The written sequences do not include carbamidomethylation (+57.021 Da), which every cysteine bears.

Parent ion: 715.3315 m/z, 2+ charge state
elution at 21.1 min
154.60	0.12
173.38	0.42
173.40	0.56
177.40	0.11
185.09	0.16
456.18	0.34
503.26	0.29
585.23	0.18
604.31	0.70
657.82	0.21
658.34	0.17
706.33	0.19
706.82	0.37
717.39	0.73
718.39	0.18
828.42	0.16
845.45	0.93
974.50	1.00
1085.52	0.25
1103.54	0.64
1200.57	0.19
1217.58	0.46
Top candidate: DPNEEQLTAQER (prob. 99%)
PTMs: none; Monoisotopic mass: 1428.6481 Da; Intensity explained: 81%; Cleavages seen: 8 of 11; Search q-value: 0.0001; Protein: AAA ATPase forming ring-shaped complexes (mpa, A0A0D8FXC0); Precursor neutral mass: 1428.648 Da; Residues the ladder does not order: A9-R12
Fragment annotation:
185.09,a2+
456.18,b4+
503.26,y4+
585.23,b5+
604.31,y5+
657.82,y11++
706.33,prec-H2O++
706.82,prec-NH3++
717.39,y6+
828.42,y7-NH3+
845.45,y7+
974.50,y8+
1085.52,y9-H2O+
1103.54,y9+
1200.57,y10-NH3+
1217.58,y10+

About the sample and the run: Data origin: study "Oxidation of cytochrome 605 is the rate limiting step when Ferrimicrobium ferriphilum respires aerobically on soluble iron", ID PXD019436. Sample organism: Ferrimicrobium acidiphilum DSM 19497. Cells lysed in 1% SDS with sonication, reduced with TCEP, alkylated with iodoacetamide, chloroform-methanol precipitated, trypsin digested, SepPak cleaned, basic reverse phase fractionated into 12 fractions; nano C18 LC on Orbitrap Fusion, DDA HCD. Conditions of this sample: run type: fraction series; strain: DSM 19497; material: cells; fraction: basic reverse phase fraction 09. The peptides result from digestion with trypsin. The instrument was Orbitrap Fusion, and the fragmentation method was HCD.